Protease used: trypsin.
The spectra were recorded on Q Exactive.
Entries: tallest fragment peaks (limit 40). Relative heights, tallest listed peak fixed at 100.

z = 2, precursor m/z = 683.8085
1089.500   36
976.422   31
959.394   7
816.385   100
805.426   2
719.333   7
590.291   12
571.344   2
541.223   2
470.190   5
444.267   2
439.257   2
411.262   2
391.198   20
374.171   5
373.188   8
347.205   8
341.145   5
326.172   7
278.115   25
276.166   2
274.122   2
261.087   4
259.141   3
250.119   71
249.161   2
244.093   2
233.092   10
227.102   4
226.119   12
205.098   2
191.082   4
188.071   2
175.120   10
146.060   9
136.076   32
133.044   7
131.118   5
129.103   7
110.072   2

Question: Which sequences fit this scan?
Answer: NYLC(cam)PENEATR, very strong, 99%

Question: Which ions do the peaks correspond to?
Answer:
y1: 175.120
y2: 276.166
y3: 347.205
y5: 590.291
y6: 719.333
y7: 816.385
y8: 976.422
y9: 1089.500
b2: 278.115
b3: 391.198
y2-17: 259.141
y8-17: 959.394
b2-17: 261.087
b3-18: 373.188
b3-17: 374.171
a2: 250.119
int PE: 227.102
int EN: 244.093
int LC(cam): 274.122
int PEN: 341.145
int PENE: 470.190
int PENEA: 541.223
immonium C(cam): 133.044
immonium Y: 136.076

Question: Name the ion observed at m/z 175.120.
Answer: The signal at m/z 175.120 is annotated y1: the last residue (R), charge 1+.